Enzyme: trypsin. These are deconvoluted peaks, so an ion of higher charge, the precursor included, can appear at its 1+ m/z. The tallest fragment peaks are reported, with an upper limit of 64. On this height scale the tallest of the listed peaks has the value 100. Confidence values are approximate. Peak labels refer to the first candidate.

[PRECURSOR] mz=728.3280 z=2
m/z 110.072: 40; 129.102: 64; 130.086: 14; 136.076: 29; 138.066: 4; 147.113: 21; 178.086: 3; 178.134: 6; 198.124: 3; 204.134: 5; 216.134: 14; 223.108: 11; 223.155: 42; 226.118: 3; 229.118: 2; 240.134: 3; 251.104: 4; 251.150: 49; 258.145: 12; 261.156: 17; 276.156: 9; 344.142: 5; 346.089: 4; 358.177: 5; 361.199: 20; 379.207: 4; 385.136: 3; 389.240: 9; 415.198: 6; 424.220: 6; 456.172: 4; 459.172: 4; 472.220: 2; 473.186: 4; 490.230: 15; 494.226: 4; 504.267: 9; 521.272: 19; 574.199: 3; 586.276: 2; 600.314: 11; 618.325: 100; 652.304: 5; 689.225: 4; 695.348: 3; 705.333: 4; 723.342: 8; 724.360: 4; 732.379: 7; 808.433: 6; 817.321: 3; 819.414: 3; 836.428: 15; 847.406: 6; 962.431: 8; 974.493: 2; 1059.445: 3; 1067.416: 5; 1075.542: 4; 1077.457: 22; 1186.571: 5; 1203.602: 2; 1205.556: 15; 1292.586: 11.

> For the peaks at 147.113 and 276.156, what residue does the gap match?
Between the peaks lies a gap of 129.043, matching glutamate (E), for which the residue mass is 129.043.

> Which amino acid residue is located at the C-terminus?
It is lysine (K).

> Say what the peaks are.
147.11 y1 +K
276.16 y2 +E
389.24 y3 +L
504.27 y4 +D
732.38 y6 +LD
847.41 y7 +D
962.43 y8 +D
1077.46 y9 +D
1205.56 y10 +K
1292.59 y11 +S
251.10 b2 +YS
494.23 b4 +KD
1067.42 b9
129.10 y1-H2O
130.09 y1-NH3
258.15 y2-H2O
358.18 y6-NH3²⁺
415.20 y7-H2O²⁺
1059.45 y9-H2O
223.11 a2
346.09 int(DDD)
459.17 int(DDDL)
473.19 int(DDLE)
136.08 Imm-Y

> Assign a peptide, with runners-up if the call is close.
  YSKDDDLDDLEK (99%)

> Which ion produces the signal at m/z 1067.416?
The ion b9 gives the peak at m/z 1067.416; it corresponds to the first 9 residues (YSKDDDLDD), charge 1+.

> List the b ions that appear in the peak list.
b2, b4 and b9.

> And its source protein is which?
Transmembrane 9 superfamily member (LOC118269116, A0A9R0D4G3, Spodoptera frugiperda), residues 241 to 252 (other genes whose proteins hold it: 1).

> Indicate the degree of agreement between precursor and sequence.
Calculation gives m/z 728.3279, hence an error of +0.1 ppm.